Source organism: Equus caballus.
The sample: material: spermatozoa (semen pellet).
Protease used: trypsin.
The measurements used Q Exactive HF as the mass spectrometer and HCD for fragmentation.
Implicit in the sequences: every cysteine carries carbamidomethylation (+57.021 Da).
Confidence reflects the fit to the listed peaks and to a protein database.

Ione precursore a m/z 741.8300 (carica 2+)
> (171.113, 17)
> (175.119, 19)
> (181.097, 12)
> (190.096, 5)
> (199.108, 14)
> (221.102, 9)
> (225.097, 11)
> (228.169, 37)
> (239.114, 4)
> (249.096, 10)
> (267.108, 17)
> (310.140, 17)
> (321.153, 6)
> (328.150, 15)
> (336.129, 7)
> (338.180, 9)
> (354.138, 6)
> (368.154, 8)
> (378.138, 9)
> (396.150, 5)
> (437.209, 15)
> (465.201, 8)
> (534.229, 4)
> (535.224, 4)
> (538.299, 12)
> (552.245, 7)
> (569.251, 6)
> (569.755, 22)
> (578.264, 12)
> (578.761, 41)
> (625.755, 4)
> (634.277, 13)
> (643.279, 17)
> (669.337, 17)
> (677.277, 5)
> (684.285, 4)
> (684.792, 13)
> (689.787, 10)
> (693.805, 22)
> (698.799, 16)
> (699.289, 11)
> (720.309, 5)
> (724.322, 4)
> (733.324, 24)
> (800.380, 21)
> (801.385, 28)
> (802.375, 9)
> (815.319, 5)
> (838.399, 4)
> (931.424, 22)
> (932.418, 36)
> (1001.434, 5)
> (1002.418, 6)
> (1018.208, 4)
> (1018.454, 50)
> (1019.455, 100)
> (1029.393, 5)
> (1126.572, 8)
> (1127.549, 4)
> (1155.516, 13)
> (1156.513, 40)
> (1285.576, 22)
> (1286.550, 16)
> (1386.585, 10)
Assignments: a2 at 171.113, y1 at 175.119, b2-H2O at 181.097, b2 at 199.108, b3-H2O at 310.140, y2-NH3 at 321.153, b3 at 328.150, y2 at 338.180, int TEH at 368.154, b4 at 465.201, b5-H2O at 534.229, y4 at 538.299, b5 at 552.245, y9-H2O^2 at 569.251, y9-NH3^2 at 569.755, y9^2 at 578.264, y10-NH3^2 at 634.277, y5 at 669.337, y11-H2O^2 at 684.285, y11-NH3^2 at 684.792, prec-NH3^2 at 733.324, y6 at 800.380, y7 at 931.424, y8-NH3 at 1001.434, y8 at 1018.454, y9 at 1155.516
Potential peptides:
1) PTEHSMMMTVYR [very strong]
Elemental formula: C62H99N17O19S3
Theoretical neutral mass: 1481.6465 Da
Precursor error: -0.7 ppm
Matched intensity: 39%
Bond coverage: 9 of 11
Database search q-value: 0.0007
Protein: tryptase (LOC100067932, F6UD89)
Species: Equus caballus
Observed mass: 1481.645 Da
Residues whose order the peaks leave open: P1-T2, T9-V10